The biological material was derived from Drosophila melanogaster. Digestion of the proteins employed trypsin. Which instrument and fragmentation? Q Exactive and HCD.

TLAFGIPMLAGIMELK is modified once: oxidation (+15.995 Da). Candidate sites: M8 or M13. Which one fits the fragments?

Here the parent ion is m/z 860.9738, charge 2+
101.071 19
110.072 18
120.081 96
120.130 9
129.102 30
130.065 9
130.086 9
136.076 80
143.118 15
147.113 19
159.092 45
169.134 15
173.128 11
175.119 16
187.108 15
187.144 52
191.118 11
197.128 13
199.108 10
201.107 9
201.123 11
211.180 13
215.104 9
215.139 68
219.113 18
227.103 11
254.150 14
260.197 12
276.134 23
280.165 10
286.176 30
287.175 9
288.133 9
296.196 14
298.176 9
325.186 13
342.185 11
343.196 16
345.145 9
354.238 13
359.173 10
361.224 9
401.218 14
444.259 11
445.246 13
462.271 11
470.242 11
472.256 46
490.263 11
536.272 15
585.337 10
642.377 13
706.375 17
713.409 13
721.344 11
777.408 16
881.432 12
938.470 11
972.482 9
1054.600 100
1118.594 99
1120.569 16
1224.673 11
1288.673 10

With the modification at M13, the peptide reads TLAFGIPMLAGIM(ox)ELK. Localization to M13 is in line with y4 at 536.272, y6 at 706.375 and y7 at 777.408; localization to M8 is not.

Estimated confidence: almost certain, 98%
Peak labels: y1 (147.113) | y2 (260.197) | y4 (536.272) | y6 (706.375) | y7 (777.408) | y10 (1118.594) | b2 (215.139) | b3 (286.176) | b5 (490.263) | y1-H2O (129.102) | y1-NH3 (130.086) | y6-CH4SO (642.377) | y10-CH4SO (1054.600) | b2-H2O (197.128) | b5-H2O (472.256) | b6-H2O (585.337) | a2 (187.144) | a5 (462.271) | int AFG (276.134) | int IPM (342.185) | int PMLAG (470.242) | imm. F (120.081)